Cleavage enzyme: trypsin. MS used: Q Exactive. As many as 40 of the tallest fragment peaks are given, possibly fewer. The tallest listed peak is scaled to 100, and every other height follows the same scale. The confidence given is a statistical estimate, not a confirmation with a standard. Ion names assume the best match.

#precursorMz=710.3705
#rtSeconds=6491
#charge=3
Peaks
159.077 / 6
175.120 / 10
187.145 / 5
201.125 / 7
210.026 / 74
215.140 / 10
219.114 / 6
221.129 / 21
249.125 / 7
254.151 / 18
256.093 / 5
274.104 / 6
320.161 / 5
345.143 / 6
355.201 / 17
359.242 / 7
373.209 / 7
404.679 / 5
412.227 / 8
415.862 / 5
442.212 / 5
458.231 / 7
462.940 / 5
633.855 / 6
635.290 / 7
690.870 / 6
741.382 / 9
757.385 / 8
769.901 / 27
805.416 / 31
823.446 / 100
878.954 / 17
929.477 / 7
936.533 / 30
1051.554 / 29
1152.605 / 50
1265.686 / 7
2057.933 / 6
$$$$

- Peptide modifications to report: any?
  Negative.

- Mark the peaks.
  175.120 = y1, 359.242 = y3, 823.446 = y7, 412.227 = y7(2+), 936.533 = y8, 1051.554 = y9, 1152.605 = y10, 1265.686 = y11, 690.870 = y12(2+), 741.382 = y13(2+), 769.901 = y14(2+), 805.416 = y15(2+), 878.954 = y16(2+), 929.477 = y17(2+), 159.077 = b2, 373.209 = b4, 254.151 = b3-18, 355.201 = b4-18, 187.145 = int TI-28, 215.140 = int TI, 219.114 = int FA, 221.129 = int TF-28, 249.125 = int TF, 256.093 = int GTD-18, 274.104 = int GTD, 320.161 = int TFA, 345.143 = int AGTD

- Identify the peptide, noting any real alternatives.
  GTITFAGTDITDLPTHEIAR
Confidence in the match: 99%